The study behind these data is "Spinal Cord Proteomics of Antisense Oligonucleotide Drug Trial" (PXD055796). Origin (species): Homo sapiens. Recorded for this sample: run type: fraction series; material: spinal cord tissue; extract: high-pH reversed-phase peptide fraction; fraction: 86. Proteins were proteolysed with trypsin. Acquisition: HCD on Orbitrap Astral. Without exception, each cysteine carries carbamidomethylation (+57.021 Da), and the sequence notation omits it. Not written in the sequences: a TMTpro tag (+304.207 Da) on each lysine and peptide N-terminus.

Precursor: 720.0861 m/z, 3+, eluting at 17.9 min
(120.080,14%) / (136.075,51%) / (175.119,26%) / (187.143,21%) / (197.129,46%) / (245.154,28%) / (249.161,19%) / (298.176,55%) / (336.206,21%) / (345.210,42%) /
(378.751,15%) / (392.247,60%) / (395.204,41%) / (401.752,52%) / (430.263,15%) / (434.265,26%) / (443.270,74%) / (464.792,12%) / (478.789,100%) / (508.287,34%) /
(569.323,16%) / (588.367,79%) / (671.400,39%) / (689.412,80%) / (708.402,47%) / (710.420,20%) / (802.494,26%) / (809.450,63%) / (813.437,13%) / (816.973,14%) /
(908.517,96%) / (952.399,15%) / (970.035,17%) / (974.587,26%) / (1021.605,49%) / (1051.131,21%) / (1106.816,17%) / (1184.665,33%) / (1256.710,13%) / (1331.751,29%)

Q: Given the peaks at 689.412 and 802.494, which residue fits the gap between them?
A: The spacing of 113.082 matches leucine or isoleucine (L/I), whose residue mass is 113.084.

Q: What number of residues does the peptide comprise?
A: 17 residues long.

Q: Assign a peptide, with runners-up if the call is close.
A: SPVTLTAYIVTSLLGYR, 99%

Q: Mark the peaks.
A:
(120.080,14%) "none" / (136.075,51%) "imm. Y" / (175.119,26%) "y1+" / (187.143,21%) "none" / (197.129,46%) "int. PV" / (245.154,28%) "none" / (249.161,19%) "none" / (298.176,55%) "int. PVT" / (336.206,21%) "none" / (345.210,42%) "none" /
(378.751,15%) "none" / (392.247,60%) "b1+" / (395.204,41%) "y3+" / (401.752,52%) "none" / (430.263,15%) "none" / (434.265,26%) "none" / (443.270,74%) "none" / (464.792,12%) "none" / (478.789,100%) "none" / (508.287,34%) "y4+" /
(569.323,16%) "none" / (588.367,79%) "b3+" / (671.400,39%) "b4-H2O+" / (689.412,80%) "b4+" / (708.402,47%) "y6+" / (710.420,20%) "none" / (802.494,26%) "b5+" / (809.450,63%) "y7+" / (813.437,13%) "none" / (816.973,14%) "none" /
(908.517,96%) "y8+" / (952.399,15%) "none" / (970.035,17%) "none" / (974.587,26%) "b7+" / (1021.605,49%) "y9+" / (1051.131,21%) "none" / (1106.816,17%) "none" / (1184.665,33%) "y10+" / (1256.710,13%) "none" / (1331.751,29%) "none"

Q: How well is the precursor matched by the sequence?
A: The theoretical m/z is 720.0863, which gives an error of -0.2 ppm.

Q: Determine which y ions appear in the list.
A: y1, y3, y4, y6, y7, y8, y9 and y10.